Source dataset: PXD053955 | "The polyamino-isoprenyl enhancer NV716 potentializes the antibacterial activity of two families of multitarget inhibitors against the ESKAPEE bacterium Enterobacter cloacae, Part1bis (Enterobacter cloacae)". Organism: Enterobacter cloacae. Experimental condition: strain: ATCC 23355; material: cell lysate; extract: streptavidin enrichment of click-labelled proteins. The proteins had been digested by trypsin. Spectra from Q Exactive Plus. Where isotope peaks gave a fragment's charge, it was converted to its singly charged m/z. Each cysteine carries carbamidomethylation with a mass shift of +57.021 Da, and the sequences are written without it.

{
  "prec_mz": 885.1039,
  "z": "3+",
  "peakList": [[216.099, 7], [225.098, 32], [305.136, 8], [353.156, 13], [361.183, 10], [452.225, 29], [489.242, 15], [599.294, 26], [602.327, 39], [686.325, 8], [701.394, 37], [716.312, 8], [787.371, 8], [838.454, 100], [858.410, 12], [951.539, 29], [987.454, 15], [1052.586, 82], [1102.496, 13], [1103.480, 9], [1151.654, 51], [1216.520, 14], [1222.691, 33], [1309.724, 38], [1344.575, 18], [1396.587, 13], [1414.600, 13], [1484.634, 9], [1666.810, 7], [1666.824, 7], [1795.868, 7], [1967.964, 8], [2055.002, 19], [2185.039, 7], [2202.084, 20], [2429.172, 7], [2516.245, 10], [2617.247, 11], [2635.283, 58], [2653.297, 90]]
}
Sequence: HSQVFSTAEDNQSAVTIHVIQGER
Assignment confidence: 55%
Lower-ranked matches: HSQVFSTAEDNQSAVTIHVLQGER - 45%
Leucine and isoleucine cannot be told apart here.
Observed mass: 2652.290 Da
Assignments under the best match: 216.099 [internal SQ], 225.098 [b2], 353.156 [b3], 361.183 [y3], 452.225 [b4], 489.242 [y4], 599.294 [b5], 602.327 [y5], 686.325 [b6], 701.394 [y6], 716.312 [b13 2+], 787.371 [b7], 838.454 [y7], 858.410 [b8], 951.539 [y8], 987.454 [b9], 1052.586 [y9], 1151.654 [y10], 1216.520 [b11], 1222.691 [y11], 1309.724 [y12], 1344.575 [b12], 1414.600 [b13-NH3], 1484.634 [b14-H2O], 1967.964 [y18], 2055.002 [y19], 2185.039 [y20-NH3], 2202.084 [y20], 2516.245 [y23], 2653.297 [p]